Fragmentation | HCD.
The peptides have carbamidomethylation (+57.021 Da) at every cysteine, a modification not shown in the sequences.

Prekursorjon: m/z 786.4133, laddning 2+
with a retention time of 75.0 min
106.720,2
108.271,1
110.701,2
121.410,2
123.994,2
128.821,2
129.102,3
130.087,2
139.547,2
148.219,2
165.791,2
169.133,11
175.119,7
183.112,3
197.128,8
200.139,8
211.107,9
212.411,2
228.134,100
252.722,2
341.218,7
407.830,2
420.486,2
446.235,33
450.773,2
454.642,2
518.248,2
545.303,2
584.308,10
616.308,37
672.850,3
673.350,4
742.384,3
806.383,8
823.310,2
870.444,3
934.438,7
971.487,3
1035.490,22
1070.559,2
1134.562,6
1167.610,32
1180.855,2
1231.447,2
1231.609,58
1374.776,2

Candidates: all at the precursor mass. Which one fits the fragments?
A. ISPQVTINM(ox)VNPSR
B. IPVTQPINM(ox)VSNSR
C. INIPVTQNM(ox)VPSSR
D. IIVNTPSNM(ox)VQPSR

Answer: C (INIPVTQNM(ox)VPSSR).

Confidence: 99%
Identified fragments:
ion	m/z
internal PV-CO	169.133
y1	175.119
internal PV	197.128
a2	200.139
b2-NH3	211.107
b2	228.134
b3	341.218
y4	446.235
y9++	518.248
y5	545.303
y11-CH4SO++	584.308
y11++	616.308
y12++	672.850
y12++ M+1	673.350
y7-CH4SO	742.384
y7	806.383
y8-CH4SO	870.444
y8	934.438
y9-CH4SO	971.487
y9	1035.490
y10-CH4SO	1070.559
y10	1134.562
y11-CH4SO	1167.610
y11	1231.609